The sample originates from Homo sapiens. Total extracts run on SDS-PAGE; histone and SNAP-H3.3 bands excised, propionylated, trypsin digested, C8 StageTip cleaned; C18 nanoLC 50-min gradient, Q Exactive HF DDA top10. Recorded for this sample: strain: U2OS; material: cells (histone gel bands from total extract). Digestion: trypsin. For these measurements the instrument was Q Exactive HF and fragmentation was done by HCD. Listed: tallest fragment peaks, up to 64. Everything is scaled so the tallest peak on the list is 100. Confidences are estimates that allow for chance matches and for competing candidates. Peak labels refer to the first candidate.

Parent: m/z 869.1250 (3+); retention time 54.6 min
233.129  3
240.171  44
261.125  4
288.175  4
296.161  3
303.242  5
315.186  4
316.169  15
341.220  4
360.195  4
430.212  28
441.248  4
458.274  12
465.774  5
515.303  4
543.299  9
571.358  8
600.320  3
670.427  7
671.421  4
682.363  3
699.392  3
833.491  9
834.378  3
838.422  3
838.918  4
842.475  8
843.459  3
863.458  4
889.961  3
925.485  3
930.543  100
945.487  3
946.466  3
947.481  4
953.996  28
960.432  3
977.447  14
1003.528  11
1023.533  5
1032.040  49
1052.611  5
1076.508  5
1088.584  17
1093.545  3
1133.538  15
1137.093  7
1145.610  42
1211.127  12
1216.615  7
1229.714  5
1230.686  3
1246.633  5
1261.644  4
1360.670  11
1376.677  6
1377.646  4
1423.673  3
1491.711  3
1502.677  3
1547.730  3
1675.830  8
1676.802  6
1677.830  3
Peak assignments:
458.274  y4
571.358  y5
670.427  y6
833.491  y7
930.543  y8
465.774  y8++
1229.714  y11
889.961  y15++
925.485  y16++
953.996  y17++
1003.528  y18++
1032.040  y19++
1088.584  y20++
1145.610  y21++
1211.127  y22++
316.169  b2
430.212  b3
543.299  b4
600.320  b5
699.392  b6
1261.644  b11
1376.677  b12
1547.730  b14
1675.830  b15
838.422  b15++
441.248  y4-NH3
945.487  y17-NH3++
1023.533  y19-NH3++
1137.093  y21-NH3++
682.363  b6-NH3
288.175  a2
515.303  a4
863.458  precursor-NH3+++
233.129  internal-PY-CO
261.125  internal-PY
360.195  internal-PYV
838.918  b15++ isotope
Candidates, best first:
1) K(prop)MNLGVGAYRDDNGKPYVLPSVR	good
Mods: propionylation on K1
Elemental formula: C115H185N33O34S
Precursor mass error: +1.9 ppm
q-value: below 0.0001
Protein match: Aspartate aminotransferase, mitochondrial (GOT2, P00505)
Neutral mass: 2604.353 Da
Residues the ladder does not order: Y9-D11, N13-G14, P20-R23